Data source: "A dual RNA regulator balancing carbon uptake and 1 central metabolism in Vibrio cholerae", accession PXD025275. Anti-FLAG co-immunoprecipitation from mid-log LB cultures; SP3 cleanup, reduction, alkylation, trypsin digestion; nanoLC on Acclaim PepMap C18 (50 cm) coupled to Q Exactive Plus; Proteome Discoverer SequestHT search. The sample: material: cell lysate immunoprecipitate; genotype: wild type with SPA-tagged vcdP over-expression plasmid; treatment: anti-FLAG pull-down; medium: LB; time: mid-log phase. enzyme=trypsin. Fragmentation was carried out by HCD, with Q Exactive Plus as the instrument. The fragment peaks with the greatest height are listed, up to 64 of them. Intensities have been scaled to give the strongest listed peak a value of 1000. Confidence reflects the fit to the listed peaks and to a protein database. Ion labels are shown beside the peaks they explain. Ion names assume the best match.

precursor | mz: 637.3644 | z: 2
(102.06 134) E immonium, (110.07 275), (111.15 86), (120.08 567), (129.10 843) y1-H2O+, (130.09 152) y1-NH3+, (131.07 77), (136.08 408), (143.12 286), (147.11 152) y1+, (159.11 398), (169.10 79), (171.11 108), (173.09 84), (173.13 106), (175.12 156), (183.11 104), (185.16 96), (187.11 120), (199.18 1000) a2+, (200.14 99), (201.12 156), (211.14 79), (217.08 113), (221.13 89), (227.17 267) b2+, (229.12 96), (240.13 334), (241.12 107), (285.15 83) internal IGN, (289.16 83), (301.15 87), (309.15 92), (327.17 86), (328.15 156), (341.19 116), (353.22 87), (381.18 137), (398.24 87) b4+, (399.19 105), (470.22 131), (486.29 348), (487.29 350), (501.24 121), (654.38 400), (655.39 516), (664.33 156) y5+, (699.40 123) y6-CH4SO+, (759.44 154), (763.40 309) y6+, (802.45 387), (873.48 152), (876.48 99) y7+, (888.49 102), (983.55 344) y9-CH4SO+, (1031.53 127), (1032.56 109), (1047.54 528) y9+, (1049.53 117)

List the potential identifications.
LIGNLVM[+15.9949]EQLK
Estimated confidence: high

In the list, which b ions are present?
b2 and b4.

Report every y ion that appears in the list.
y1, y5, y6, y7 and y9.

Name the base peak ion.
The peak at m/z 199.18 comes from a2+, that is, the first 2 residues (LI), charge 1+, minus CO.

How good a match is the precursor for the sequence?
The expected m/z is 637.3629, making the error +2.4 ppm.